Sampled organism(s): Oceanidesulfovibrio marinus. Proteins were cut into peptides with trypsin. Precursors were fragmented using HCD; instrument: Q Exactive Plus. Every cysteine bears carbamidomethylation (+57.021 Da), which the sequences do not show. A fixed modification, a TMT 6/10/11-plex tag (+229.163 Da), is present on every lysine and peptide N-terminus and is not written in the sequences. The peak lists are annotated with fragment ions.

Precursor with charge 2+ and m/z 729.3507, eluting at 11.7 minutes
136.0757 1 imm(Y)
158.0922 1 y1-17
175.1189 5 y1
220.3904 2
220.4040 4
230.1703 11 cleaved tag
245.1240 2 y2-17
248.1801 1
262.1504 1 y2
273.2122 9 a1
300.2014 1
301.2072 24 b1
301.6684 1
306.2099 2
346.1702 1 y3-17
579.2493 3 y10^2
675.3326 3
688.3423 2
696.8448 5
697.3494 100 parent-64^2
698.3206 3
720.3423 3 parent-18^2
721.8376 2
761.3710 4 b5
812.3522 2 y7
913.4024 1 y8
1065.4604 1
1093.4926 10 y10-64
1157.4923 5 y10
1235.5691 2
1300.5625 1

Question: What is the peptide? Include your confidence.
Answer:
1) APM[Oxidation]TDYGNTSR	very high

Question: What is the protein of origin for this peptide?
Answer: Nickel-dependent lactate racemase (larA, A0A6P1ZLZ9), residues 137 to 147.

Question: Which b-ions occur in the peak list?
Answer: b1 and b5.

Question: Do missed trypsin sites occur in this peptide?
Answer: No, none.

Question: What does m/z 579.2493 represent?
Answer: m/z 579.2493 = y10^2; the last 10 residues (PMTDYGNTSR), charge 2+.